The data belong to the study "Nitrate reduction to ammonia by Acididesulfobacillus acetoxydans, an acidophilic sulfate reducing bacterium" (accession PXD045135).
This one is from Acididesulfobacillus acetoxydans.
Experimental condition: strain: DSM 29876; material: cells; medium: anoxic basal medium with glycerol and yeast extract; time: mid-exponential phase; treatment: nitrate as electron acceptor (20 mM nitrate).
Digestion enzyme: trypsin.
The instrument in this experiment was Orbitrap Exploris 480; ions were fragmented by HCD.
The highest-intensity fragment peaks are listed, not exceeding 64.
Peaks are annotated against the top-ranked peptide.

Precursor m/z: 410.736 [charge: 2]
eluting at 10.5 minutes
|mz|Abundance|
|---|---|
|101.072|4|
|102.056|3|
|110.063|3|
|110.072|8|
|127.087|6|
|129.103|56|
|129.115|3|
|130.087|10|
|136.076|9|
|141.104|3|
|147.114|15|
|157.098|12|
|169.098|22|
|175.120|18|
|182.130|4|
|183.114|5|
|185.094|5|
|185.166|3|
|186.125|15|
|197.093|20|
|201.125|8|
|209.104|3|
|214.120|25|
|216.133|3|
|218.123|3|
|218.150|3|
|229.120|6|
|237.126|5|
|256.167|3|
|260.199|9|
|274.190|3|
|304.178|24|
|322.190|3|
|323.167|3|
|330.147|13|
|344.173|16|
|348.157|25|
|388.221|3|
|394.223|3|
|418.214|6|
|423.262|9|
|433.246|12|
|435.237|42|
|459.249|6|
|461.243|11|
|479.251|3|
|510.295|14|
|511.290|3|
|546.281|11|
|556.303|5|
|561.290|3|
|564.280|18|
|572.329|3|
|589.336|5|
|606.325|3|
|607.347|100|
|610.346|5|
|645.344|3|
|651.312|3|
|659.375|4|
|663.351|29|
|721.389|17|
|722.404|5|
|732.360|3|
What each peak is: 147.114 is y1 +K, 260.199 is y2 +L, 423.262 is y3 +Y, 510.295 is y4 +S, 607.347 is y5 +P, 304.178 is y5^2, 721.389 is y6 +N, 214.120 is b2 +VN, 129.103 is y1-H2O, 130.087 is y1-NH3, 589.336 is y5-H2O, 197.093 is b2-NH3, 186.125 is a2, 330.147 is internal PSY-H2O, 348.157 is internal PSY, 461.243 is internal PSYL, 136.076 is Imm-Y
Putative peptide: VNPSYLK
Chance of being right: 0.99
Other possibilities: none found
PTMs: none | Calculated mass: 819.4491 Da | Bonds covered: 6 of 6 | Source protein: Peptidase M28 (DEACI_0095, A0A8S0WDR2) | Position in protein: 66-72 | Species: Acididesulfobacillus acetoxydans | Precursor neutral mass: 819.457 Da | Residues the ladder does not order: none